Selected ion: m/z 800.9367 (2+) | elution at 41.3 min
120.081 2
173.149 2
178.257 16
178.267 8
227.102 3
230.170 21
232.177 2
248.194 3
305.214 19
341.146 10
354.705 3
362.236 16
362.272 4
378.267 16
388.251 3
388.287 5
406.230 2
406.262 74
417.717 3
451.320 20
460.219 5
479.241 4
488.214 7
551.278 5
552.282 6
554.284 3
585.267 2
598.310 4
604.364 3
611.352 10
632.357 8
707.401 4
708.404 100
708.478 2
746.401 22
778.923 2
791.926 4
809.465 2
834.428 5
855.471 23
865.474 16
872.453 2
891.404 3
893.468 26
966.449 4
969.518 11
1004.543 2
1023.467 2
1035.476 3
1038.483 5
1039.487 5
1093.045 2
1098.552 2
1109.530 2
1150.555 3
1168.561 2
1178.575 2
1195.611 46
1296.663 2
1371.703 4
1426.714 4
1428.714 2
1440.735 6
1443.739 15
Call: (tmtpro)-TPENFPC(cam)K(tmtpro)
Posterior probability: 0.99
Modified residues: a TMTpro tag on the N-terminus, carbamidomethylation on C7 and a TMTpro tag on K8
Chemical formula: C59[13C]14H115N13[15N]4O20S
Error: +0.8 ppm
Taxon: Mus musculus
Observed mass: 1599.859 Da
Order not fixed by the main ion series: none
Fragment annotation: y1 451.320, y2 611.352, y3 708.404, y4 855.471, y5 969.518, y6 1098.552, y7 1195.611, y7(2+) 598.310, b1 406.262, b3 632.357, b4 746.401, b5 893.468, b7 1150.555, y7-NH3 1178.575, a1 378.267, a3 604.364, a5 865.474, p-H2O(2+) 791.926, internal-PE 227.102, internal-PEN 341.146, internal-PENF 488.214, internal-PENFP 585.267, imm F 120.081, whole tag 305.214

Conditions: Source species: Mus musculus. Sample conditions: material: heart. Digestion enzyme: trypsin. Spectra were recorded on Orbitrap Fusion Lumos using HCD fragmentation.